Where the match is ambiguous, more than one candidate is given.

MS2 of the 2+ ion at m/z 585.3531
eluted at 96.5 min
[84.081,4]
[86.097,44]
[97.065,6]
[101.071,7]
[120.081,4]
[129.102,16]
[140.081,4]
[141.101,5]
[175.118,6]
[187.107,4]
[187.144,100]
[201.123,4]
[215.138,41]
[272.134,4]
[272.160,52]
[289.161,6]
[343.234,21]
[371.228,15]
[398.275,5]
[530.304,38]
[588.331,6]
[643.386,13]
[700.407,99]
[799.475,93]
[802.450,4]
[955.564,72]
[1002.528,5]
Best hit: TLGVVGLGAIGGR 0.99
Formula: C51H92N16O15
Theoretical neutral mass: 1168.6928 Da
Error: -1.0 ppm
Bond coverage: 8 of 12
Residues the ladder does not order: T1-L2, G8-I10
Fragment matches: 86.10 is Imm-L/I; 175.12 is y1; 187.14 is a2; 215.14 is b2; 272.13 is y3-NH3; 272.16 is b3; 289.16 is y3; 343.23 is a4; 371.23 is b4; 530.30 is y6; 643.39 is y7; 700.41 is y8; 799.48 is y9; 955.56 is y11

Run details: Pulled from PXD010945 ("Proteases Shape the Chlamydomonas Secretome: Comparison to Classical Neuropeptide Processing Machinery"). The sample material stems from Chlamydomonas reinhardtii. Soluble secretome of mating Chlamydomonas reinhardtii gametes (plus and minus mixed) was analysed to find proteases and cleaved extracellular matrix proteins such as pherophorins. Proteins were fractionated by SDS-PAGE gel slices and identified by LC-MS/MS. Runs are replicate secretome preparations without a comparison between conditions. Protein digestion was performed with trypsin. Instrument used: Orbitrap Fusion.